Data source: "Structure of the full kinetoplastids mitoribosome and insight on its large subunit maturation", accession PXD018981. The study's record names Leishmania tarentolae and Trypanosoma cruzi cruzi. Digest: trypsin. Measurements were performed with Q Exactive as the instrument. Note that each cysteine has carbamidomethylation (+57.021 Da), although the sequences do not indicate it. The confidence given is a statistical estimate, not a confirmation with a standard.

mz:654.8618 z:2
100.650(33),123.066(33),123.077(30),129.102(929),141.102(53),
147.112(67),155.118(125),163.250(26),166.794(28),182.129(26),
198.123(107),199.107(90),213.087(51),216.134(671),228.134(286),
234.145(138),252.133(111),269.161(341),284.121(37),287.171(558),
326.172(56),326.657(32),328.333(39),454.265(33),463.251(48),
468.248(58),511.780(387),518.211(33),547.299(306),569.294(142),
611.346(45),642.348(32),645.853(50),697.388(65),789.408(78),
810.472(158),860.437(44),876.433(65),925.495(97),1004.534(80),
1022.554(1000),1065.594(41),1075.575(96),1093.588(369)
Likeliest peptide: SKAPDLKTSFSK - very high
Modified residues: none
Theoretical neutral mass: 1307.7085 Da
Mass error: +0.4 ppm
Share of listed intensity explained: 84%
Stretches of unproven order: S9-F10
Explained peaks:
147.112: y1
234.145: y2
468.248: y4
569.294: y5
697.388: y6
810.472: y7
925.495: y8
463.251: y8^2
1022.554: y9
511.780: y9^2
1093.588: y10
547.299: y10^2
611.346: y11^2
216.134: b2
287.171: b3
1075.575: b10
129.102: y1-H2O
1004.534: y9-H2O
198.123: b2-H2O
199.107: b2-NH3
269.161: b3-H2O
645.853: precursor-H2O^2
213.087: internal PD
326.172: internal PDL
454.265: internal PDLK
642.348: internal PDLKTS